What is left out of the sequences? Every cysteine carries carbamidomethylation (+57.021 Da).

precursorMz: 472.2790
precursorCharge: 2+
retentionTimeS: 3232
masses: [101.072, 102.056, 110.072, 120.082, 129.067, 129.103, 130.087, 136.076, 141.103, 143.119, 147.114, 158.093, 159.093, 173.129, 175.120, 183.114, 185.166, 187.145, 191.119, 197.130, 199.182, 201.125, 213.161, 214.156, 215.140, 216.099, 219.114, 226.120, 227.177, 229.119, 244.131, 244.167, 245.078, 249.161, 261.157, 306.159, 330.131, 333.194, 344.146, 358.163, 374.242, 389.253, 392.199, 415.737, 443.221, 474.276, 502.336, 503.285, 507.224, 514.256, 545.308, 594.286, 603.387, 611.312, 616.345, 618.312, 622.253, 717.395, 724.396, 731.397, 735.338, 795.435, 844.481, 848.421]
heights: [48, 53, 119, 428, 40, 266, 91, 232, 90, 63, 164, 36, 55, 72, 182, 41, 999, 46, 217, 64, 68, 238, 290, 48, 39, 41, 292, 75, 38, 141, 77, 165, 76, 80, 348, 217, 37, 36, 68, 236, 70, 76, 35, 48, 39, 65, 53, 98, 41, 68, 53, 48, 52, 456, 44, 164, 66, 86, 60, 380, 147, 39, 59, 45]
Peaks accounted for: 102.056 (imm. E); 129.103 (y(1)-H2O); 130.087 (y(1)-NH3); 147.114 (y(1)); 185.166 (a(2)); 213.161 (b(2)); 244.131 (y(2)-NH3); 261.157 (y(2)); 358.163 (int. IDE); 374.242 (y(3)); 503.285 (y(4)); 618.312 (y(5)); 731.397 (y(6)); 844.481 (y(7))
Proposed sequence: VIIDEINK
Confidence: 0.99
Chemical formula: C42H74N10O14
Bond coverage: 7 of 7
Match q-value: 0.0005
Species: Candida albicans
Measured neutral mass: 942.543 Da
Order not fixed by the main ion series: none
Probably co-isolated: FALPAHMR/2 at m/z 471.76, with 175.120 (y(1)); 219.114 (b(2)); 306.159 (y(2)); 443.221 (y(3)); 514.256 (y(4)); 611.312 (y(5)); 724.396 (y(6)); 795.435 (y(7))

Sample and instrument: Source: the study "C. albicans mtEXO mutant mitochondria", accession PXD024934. The sample comes from Candida albicans. Enzyme: trypsin. Instrument and fragmentation method: LTQ Orbitrap Elite, HCD.